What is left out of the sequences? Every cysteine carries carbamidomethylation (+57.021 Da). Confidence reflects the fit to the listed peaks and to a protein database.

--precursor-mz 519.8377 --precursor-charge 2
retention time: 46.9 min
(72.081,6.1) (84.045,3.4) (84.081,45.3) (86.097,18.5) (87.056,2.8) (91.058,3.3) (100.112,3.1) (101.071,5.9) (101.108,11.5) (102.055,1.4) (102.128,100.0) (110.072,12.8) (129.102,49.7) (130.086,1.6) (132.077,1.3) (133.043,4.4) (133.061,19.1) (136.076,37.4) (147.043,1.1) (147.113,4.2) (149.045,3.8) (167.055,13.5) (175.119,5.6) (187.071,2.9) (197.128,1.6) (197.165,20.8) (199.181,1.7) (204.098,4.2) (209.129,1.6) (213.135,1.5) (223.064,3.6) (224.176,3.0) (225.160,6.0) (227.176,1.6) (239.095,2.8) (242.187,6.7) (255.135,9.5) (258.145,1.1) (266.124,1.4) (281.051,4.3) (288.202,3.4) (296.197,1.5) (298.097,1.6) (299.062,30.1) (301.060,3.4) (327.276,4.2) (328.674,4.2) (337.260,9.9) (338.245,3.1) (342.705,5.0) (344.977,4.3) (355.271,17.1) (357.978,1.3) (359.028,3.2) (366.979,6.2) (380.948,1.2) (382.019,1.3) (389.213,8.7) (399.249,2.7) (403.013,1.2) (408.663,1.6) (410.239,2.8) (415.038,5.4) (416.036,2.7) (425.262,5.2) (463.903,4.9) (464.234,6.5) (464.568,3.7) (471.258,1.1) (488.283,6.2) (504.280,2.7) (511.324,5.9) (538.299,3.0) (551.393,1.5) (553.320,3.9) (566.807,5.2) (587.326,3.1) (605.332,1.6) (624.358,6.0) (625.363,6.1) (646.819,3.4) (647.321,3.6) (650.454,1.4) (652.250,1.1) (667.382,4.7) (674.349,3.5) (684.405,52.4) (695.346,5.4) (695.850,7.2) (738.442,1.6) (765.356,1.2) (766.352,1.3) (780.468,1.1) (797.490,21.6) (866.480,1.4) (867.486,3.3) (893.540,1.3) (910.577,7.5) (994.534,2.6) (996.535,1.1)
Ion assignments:
* 147.113 = y1 +K
* 389.213 = y3 +NQ
* 488.283 = y4 +V
* 684.405 = y6 +PV
* 342.705 = y6++
* 797.490 = y7 +L
* 399.249 = y7++
* 910.577 = y8 +L
* 242.187 = b2 +KL
* 355.271 = b3 +L
* 551.393 = b5 +PV
* 650.454 = b6 +V
* 129.102 = y1-H2O
* 130.086 = y1-NH3
* 258.145 = y2-NH3
* 471.258 = y4-NH3
* 667.382 = y6-NH3
* 780.468 = y7-NH3
* 893.540 = y8-NH3
* 224.176 = b2-H2O
* 225.160 = b2-NH3
* 337.260 = b3-H2O
* 338.245 = b3-NH3
* 101.108 = a1
* 327.276 = a3
* 511.324 = prec-NH3++
* 296.197 = internal PVV
* 410.239 = internal PVVN
* 538.299 = internal PVVNQ
* 72.081 = imm V
* 84.045 = imm Q-NH3
* 84.081 = imm K-NH3
* 86.097 = imm L/I
* 87.056 = imm N
* 101.071 = imm Q
Possible peptides:
1) KLLPVVNQK: 0.99
Chemical formula: C48H87N13O12
Monoisotopic mass: 1037.6597 Da
Precursor mass error: +1.1 ppm
Matched intensity: 44%
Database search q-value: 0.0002
Neutral mass: 1037.661 Da
Stretches of unproven order: P4-V5, N7-Q8

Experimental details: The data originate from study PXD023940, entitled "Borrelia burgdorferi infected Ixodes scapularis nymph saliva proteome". Sample details: organism: Ixodes scapularis; material: saliva. The proteins underwent trypsin digestion. Instrument = Q Exactive.